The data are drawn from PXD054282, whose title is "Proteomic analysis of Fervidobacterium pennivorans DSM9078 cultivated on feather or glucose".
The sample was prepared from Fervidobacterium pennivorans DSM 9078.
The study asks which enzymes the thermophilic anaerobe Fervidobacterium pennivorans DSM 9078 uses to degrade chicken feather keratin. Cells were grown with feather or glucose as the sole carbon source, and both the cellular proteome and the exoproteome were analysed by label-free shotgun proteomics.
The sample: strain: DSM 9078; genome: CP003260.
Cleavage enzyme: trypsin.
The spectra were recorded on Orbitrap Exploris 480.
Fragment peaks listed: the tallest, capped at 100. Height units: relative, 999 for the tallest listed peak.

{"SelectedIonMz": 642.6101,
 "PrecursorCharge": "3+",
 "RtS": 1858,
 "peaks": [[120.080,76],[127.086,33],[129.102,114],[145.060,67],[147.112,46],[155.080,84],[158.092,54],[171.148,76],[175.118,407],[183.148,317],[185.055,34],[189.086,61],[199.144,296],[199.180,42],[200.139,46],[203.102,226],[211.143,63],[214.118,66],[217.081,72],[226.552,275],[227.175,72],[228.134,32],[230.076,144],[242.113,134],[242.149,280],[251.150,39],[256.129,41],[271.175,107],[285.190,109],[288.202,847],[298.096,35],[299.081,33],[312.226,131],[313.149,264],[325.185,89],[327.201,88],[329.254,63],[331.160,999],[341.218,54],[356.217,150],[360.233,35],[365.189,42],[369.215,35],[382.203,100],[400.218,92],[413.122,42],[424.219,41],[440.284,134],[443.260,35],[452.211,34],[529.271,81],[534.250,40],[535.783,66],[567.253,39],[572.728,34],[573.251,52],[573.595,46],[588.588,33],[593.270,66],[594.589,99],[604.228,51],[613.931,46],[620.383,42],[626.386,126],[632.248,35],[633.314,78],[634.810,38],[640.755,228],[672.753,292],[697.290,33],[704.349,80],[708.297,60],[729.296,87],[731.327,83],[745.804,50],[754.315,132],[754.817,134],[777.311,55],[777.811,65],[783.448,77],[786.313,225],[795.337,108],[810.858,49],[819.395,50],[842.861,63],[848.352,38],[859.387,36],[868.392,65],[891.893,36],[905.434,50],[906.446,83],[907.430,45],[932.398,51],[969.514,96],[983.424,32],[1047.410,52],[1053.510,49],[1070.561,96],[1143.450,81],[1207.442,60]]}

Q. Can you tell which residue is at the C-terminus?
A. R (arginine).

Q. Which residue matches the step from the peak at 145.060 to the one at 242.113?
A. The difference is 97.053, which corresponds to proline (P), residue mass 97.053.

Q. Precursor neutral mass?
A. 1924.808 Da, calculated as (m/z − 1.00728) × 3.

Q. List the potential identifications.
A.
#1 SGPINIHC(cam)DHSDAM(ox)AER [0.99]

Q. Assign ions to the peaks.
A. 145.060 (b2), 158.092 (y1-17), 175.118 (y1), 214.118 (a3), 242.113 (b3), 452.211 (b5-17), 529.271 (y5-64), 593.270 (y5), 594.589 (y15^3), 604.228 (y10^2), 640.755 (y11-64^2), 672.753 (y11^2), 708.297 (y6), 729.296 (y12^2), 731.327 (y7-64), 754.315 (y13-64^2), 754.817 (y13-64^2+i), 777.311 (y7-18), 777.811 (y13-17^2), 786.313 (y13^2), 795.337 (y7), 810.858 (y14-64^2), 842.861 (y14^2), 868.392 (y8-64), 932.398 (y8), 1047.410 (y9), 1143.450 (y10-64), 1207.442 (y10)